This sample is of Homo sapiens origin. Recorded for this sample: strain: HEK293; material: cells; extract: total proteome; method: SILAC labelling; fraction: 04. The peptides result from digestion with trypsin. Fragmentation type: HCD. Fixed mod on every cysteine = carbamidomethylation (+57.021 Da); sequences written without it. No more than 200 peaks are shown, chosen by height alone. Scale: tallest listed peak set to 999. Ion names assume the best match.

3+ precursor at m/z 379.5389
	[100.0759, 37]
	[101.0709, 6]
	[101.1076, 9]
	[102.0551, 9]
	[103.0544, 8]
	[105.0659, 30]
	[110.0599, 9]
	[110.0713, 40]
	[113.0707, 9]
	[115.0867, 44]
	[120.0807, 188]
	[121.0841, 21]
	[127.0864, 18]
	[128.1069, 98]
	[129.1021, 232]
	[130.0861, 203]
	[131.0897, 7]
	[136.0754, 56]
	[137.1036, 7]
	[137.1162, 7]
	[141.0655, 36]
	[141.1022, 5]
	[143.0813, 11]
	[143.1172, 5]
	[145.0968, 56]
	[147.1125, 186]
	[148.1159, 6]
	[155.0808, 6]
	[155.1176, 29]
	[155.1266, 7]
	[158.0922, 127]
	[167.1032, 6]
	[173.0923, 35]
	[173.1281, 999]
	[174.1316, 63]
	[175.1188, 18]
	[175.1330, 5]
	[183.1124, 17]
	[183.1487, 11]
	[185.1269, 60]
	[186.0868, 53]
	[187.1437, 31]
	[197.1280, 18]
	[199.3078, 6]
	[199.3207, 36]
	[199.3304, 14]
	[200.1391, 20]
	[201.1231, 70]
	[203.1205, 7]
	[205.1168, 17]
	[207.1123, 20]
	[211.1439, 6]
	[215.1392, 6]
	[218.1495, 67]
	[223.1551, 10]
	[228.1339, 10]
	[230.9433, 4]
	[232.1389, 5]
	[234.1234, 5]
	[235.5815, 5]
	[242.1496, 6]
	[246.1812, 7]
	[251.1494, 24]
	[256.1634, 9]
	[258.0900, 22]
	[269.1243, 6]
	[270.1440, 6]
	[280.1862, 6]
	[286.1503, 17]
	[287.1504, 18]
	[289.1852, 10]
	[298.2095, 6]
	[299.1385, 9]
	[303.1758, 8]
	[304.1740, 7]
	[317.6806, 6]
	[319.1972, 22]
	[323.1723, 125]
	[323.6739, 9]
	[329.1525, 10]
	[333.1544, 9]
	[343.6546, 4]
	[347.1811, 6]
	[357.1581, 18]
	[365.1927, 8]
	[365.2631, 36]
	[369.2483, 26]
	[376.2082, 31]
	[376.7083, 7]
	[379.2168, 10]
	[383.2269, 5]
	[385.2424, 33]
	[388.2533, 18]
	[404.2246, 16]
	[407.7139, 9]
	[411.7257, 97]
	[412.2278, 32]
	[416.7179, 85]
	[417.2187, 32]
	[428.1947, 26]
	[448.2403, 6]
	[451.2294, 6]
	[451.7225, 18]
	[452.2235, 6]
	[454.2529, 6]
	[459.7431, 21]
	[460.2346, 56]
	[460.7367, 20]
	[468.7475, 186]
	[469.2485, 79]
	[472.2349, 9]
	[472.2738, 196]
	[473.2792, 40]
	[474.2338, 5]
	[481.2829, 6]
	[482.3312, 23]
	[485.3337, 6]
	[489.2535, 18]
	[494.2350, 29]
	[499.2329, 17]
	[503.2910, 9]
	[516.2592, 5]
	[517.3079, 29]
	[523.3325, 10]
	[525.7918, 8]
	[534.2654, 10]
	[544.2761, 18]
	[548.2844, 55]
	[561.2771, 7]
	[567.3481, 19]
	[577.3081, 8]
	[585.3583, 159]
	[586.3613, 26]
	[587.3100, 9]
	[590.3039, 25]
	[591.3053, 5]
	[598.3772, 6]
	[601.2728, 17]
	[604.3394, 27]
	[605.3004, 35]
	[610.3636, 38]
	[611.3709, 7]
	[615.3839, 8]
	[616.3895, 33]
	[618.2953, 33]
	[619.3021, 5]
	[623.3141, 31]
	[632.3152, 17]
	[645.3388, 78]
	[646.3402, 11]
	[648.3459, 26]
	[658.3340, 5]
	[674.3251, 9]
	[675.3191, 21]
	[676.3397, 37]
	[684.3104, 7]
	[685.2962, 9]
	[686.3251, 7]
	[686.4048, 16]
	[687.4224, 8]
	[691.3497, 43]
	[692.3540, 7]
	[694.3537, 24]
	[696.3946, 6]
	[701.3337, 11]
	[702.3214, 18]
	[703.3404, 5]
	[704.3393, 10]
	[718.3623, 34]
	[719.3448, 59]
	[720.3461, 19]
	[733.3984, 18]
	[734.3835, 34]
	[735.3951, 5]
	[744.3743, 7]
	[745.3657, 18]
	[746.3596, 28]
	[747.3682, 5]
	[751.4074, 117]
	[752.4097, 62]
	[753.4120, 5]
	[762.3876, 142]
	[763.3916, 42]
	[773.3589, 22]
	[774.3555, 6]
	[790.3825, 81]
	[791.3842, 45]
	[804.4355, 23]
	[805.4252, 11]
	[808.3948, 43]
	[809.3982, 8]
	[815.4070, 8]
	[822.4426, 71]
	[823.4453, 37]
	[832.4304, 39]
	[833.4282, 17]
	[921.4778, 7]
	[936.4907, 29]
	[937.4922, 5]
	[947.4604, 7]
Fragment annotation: 147.1125 y_1 +K, 218.1495 y_2 +A, 319.1972 y_3 +T, 448.2403 y_4 +E, 604.3394 y_5 +R, 751.4074 y_6 +F, 376.2082 y_6++, 822.4426 y_7 +A, 411.7257 y_7++, 936.4907 y_8 +N, 468.7475 y_8++, 201.1231 b_2 +SI, 460.2346 b_8++, 129.1021 y_1-H2O, 130.0861 y_1-NH3, 200.1391 y_2-H2O, 587.3100 y_5-NH3, 733.3984 y_6-H2O, 734.3835 y_6-NH3, 804.4355 y_7-H2O, 805.4252 y_7-NH3, 459.7431 y_8-H2O++, 183.1124 b_2-H2O, 451.2294 b_8-H2O++, 451.7225 b_8-NH3++, 173.1281 a_2, 145.0968 int. TA-CO, 155.0808 int. TA-H2O, 158.0922 int. NA-CO, 173.0923 int. TA, 186.0868 int. NA, 228.1339 int. IN, 286.1503 int. RE, 304.1740 int. FR, 333.1544 int. NAF, 489.2535 int. NAFR, 534.2654 int. FRET, 101.1076 Imm-K, 102.0551 Imm-E, 120.0807 Imm-F, 121.0841 Imm-F iso1, 131.0897 y_1-NH3 iso1, 148.1159 y_1 iso1, 174.1316 a_2 iso1, 175.1330 a_2 iso2, 376.7083 y_6++ iso1, 412.2278 y_7++ iso1, 452.2235 b_8-NH3++ iso1, 460.7367 b_8++ iso1, 469.2485 y_8++ iso1, 752.4097 y_6 iso1, 753.4120 y_6 iso2, 823.4453 y_7 iso1, 937.4922 y_8 iso1
Suggested sequence: SINAFRETAK, probability 99%
Modified residues: none | Calculated mass: 1135.5986 Da | Precursor mass error: -3.3 ppm | Organism: Homo sapiens | Measured neutral mass: 1135.595 Da | Order taken from the database: S1-I2